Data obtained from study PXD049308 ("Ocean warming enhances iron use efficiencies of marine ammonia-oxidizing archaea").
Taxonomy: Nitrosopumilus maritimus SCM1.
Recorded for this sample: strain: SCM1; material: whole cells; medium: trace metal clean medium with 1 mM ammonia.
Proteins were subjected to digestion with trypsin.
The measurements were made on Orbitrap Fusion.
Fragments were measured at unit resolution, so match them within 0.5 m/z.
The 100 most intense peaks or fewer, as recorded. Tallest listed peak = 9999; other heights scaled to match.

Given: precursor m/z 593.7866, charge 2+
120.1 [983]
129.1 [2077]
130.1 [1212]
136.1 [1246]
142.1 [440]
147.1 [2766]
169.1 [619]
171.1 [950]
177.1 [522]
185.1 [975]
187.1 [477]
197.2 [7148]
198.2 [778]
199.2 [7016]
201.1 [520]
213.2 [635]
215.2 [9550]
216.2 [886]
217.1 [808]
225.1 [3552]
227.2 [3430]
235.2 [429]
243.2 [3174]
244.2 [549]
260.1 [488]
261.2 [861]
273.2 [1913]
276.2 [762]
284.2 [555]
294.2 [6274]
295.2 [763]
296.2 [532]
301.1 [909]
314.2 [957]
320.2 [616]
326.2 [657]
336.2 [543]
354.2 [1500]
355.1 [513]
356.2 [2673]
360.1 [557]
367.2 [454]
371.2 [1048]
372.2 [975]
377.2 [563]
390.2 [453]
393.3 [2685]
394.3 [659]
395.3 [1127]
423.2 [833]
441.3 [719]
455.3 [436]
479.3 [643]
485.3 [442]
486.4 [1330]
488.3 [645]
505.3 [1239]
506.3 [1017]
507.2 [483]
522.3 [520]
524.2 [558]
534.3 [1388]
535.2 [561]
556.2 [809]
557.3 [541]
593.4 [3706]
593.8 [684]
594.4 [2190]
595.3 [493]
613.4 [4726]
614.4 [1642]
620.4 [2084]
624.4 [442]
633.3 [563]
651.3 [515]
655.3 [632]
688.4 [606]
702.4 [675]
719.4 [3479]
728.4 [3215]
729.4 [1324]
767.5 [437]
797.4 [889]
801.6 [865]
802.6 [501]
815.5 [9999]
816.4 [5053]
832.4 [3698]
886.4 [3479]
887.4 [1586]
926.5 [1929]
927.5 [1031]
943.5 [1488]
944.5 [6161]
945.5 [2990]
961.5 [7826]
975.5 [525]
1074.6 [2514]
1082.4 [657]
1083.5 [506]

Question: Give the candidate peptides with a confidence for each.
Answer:
1) ELESDGYVFK	99%

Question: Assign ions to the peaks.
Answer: immonium F = 120.1 | y1-H2O = 129.1 | immonium Y = 136.1 | y1 = 147.1 | a2 = 215.2 | b2-H2O = 225.1 | b2 = 243.2 | y2-H2O = 276.2 | y2 = 294.2 | b3-H2O = 354.2 | b3-H2O+i = 355.1 | b3 = 372.2 | y3 = 393.3 | y3+i = 394.3 | b4-H2O = 441.3 | b5-H2O or y4 = 556.2 | y5 = 613.4 | y5+i = 614.4 | y6 = 728.4 | y6+i = 729.4 | y7-H2O = 797.4 | y7 = 815.5 | y7+i = 816.4 | y8-H2O = 926.5 | y8 = 944.5 | y8+i = 945.5

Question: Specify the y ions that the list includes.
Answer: y1, y2, y3, y5, y6, y7 and y8.

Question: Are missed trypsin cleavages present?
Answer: No missed sites.